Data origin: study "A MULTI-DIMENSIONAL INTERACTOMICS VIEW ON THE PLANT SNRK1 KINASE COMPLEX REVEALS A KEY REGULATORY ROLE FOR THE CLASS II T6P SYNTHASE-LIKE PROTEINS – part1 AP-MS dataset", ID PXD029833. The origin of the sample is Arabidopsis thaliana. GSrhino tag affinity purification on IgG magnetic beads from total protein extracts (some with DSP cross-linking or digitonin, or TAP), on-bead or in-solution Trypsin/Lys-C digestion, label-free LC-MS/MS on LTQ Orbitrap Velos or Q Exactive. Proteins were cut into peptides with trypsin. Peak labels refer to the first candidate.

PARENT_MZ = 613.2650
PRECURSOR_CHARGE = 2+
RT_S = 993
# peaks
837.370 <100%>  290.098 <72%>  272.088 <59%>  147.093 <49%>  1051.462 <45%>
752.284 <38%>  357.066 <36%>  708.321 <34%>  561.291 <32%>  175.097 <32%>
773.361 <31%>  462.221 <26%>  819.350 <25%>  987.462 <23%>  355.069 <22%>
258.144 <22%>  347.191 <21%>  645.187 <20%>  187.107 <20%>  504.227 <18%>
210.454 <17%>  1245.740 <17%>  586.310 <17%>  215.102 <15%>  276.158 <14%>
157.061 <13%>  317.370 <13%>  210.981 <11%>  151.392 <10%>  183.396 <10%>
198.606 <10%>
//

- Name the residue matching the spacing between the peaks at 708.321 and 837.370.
  The step is 129.049; glutamate (E) has residue mass 129.043 and matches it.

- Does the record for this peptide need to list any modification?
  Yes, as follows: oxidation on M6.

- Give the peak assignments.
  b2-H2O (157.061) | int. DV-CO (187.107) | int. DV (215.102) | y2-H2O (258.144) | b3-H2O (272.088) | y2 (276.158) | b3 (290.098) | y3 (347.191) | y4 (462.221) | y5 (561.291) | y6 (708.321) | y7-H2O (819.350) | y7 (837.370) | y9-CH4SO (987.462) | y9 (1051.462)

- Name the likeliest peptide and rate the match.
  SSDVEM(+15.99)VDAEK (confident)

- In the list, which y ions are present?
  y2, y3, y4, y5, y6, y7 and y9.

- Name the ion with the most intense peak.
  The peak at m/z 837.370 comes from y7, that is, the last 7 residues (EMVDAEK), charge 1+.

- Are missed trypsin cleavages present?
  None were missed.